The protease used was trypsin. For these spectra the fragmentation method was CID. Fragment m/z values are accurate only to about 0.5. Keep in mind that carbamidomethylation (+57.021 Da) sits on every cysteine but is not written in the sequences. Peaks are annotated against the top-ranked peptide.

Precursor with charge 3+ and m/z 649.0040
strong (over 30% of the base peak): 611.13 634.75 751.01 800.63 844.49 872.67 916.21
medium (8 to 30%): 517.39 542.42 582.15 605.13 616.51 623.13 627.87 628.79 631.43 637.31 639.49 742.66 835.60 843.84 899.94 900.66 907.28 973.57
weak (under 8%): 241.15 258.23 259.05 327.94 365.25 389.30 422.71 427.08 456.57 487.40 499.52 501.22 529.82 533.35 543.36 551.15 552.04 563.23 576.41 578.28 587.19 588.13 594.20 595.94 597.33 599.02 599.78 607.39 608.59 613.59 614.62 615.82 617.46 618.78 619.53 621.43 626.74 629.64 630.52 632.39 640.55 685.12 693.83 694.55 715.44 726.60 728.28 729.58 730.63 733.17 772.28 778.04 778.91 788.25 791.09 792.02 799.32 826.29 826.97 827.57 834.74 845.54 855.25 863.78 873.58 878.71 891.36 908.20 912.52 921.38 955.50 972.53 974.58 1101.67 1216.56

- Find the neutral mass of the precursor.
  The calculation (m/z − 1.00728) × 3 returns 1943.990 Da.

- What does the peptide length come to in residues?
  Residues: 17.

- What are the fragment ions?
  389.30 y3; 517.39 y4; 616.51 y5; 729.58 y6; 973.57 y8; 751.01 y12^2+; 800.63 y13^2+; 843.84 y14^2+; 872.67 y15^2+; 582.15 y15^3+; 916.21 y16^2+; 611.13 y16^3+; 715.44 b7; 972.53 b9; 1216.56 b11; 835.60 b15^2+; 899.94 b16^2+; 907.28 y16-18^2+; 844.49 y7 or b8; 617.46 y5 isotope; 730.63 y6 isotope; 974.58 y8 isotope

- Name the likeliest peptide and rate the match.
  (+43.01)-ASGSVNREQEDIVKIEK
Chance of being right: 85%
Other possibilities: -

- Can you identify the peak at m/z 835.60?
  m/z 835.60, ion b15^2+, the first 15 residues (ASGSVNREQEDIVKI), charge 2+.

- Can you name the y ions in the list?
  y3, y4, y5, y6, y8, y12, y13, y14, y15 and y16.

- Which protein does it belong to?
  PTS system glucose-specific EIICBA component (ptsG, P20166), residues 683 to 699.